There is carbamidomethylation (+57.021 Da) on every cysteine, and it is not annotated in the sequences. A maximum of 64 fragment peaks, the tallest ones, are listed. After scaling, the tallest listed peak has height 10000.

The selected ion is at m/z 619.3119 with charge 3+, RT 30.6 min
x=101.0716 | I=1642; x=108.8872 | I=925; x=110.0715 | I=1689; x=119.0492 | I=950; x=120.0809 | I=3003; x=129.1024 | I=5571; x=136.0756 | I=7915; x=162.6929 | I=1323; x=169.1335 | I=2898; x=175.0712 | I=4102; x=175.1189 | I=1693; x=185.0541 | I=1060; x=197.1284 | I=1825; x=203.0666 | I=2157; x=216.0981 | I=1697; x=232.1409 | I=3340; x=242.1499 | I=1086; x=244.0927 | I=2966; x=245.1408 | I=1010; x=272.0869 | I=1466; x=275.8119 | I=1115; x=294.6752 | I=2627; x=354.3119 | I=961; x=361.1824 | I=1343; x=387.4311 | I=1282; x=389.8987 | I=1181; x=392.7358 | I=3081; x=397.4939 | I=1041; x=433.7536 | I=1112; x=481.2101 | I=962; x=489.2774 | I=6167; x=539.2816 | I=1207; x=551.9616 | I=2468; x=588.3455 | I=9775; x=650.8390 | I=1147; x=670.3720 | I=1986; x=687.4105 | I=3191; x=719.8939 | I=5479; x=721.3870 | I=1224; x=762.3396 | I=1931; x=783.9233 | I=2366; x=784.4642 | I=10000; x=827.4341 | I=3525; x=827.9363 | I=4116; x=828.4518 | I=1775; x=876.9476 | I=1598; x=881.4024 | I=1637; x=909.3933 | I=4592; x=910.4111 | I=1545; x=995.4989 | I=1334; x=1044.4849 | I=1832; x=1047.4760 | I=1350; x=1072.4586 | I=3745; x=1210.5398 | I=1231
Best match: DSSQTSRFYPVVKEGR
Probability correct: 0.99
Could also be: none
Formula: C80H126N24O27
Theoretical neutral mass: 1854.9224 Da
Matched intensity: 72%
Backbone bonds with an ion: 12 of 15
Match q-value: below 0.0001
Organism: Homo sapiens
Measured neutral mass: 1854.914 Da
Residues the ladder does not order: D1-S2, T5-R7
Marked peaks:
| m/z | ion |
|---|---|
| 784.4642 | y7 |
| 588.3455 | y5 |
| 136.0756 | Imm-Y |
| 489.2774 | y4 |
| 719.8939 | y12++ |
| 909.3933 | b8 |
| 827.9363 | y14++ isotope |
| 175.0712 | a2 |
| 1072.4586 | b9 |
| 827.4341 | y14++ |
| 232.1409 | y2 |
| 687.4105 | y6 |
| 392.7358 | y7++ |
| 120.0809 | Imm-F |
| 169.1335 | internal-PV-CO |
| 294.6752 | y5++ |
| 551.9616 | y14+++ |
| 783.9233 | y13++ |
| 203.0666 | b2 |
| 762.3396 | b7 |
| 197.1284 | internal-PV |
| 216.0981 | internal-SQ |
| 175.1189 | y1 |
| 101.0716 | Imm-Q |
| 272.0869 | b3-H2O |
| 361.1824 | y3 |
| 539.2816 | y9-NH3++ |
| 185.0541 | b2-H2O |
| 245.1408 | y4++ |

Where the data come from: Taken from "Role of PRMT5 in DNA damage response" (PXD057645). Sample origin: Homo sapiens. Peptides were produced with trypsin as the protease. MS2 spectra: HCD, acquired on Orbitrap Exploris 240.